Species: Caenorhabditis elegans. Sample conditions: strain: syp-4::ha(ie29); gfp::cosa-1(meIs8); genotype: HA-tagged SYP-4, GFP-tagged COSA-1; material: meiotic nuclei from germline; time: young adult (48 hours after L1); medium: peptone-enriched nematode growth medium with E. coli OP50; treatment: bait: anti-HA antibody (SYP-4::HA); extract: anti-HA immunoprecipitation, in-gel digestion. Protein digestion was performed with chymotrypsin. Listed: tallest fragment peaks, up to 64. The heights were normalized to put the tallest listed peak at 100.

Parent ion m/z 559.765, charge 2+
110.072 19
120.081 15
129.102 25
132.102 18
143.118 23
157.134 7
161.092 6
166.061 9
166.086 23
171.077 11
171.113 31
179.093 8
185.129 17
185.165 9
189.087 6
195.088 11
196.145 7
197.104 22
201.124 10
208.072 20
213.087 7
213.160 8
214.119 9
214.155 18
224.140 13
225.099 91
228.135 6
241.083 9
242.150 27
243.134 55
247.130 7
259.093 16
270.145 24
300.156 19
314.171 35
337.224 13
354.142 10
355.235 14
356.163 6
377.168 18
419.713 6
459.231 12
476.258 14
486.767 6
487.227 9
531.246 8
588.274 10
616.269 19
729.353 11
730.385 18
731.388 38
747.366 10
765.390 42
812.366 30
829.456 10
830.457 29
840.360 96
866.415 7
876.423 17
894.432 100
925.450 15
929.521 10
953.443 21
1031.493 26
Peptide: SHESRNELF [99%]
Modifications: none; Chemical formula: C47H71N15O17; Share of listed intensity explained: 43%; Bonds covered: 6 of 8
Peak identities:
894.432  y7
840.360  b7
225.099  b2
765.390  y6
812.366  a7
1031.493  y8
166.086  y1
197.104  a2
953.443  b8
110.072  immonium H
876.423  y7-H2O
120.081  immonium F
925.450  a8
354.142  b3
487.227  internal ESRN
356.163  b6 2+